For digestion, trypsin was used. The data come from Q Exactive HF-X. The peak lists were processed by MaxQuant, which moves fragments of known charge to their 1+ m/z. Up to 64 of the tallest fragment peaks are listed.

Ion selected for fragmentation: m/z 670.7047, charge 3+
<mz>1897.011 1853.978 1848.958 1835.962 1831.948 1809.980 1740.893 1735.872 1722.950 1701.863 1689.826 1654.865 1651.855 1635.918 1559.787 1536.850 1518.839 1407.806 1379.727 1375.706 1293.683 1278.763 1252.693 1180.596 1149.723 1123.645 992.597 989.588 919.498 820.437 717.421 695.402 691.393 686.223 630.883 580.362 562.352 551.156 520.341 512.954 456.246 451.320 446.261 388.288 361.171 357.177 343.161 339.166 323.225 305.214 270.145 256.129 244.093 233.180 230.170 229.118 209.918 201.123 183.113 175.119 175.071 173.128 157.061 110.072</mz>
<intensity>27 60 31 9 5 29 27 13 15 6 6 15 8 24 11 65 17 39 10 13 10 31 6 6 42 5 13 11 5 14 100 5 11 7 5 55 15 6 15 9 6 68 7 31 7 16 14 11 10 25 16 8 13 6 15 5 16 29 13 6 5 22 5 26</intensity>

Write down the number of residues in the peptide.
Peptide length = 12 residues.

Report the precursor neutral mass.
The value is 2009.092 Da, the product of (m/z − 1.00728) and 3.

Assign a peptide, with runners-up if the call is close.
ISSSVEEEK(tmtpro)HEK(tmtpro) 0.99

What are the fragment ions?
ion	m/z
y1	451.320
y2	580.362
y3	717.421
y4	1149.723
y5	1278.763
y6	1407.806
y7	1536.850
y8	1635.918
y9	1722.950
y10	1809.980
y11	1897.011
b2	201.123
b9	1293.683
b11	1559.787
y2-H2O	562.352
y5-H2O++	630.883
y6-H2O++	695.402
y7-H2O	1518.839
b2-H2O	183.113
b3-H2O	270.145
b4-H2O	357.177
b5-H2O	456.246
a2	173.128
internal SS-H2O	157.061
internal SS	175.071
internal VE	229.118
internal SSSV	361.171
internal EEK(tmtpro)	691.393
internal EEEK(tmtpro)	820.437
immonium H	110.072
intact tag	305.214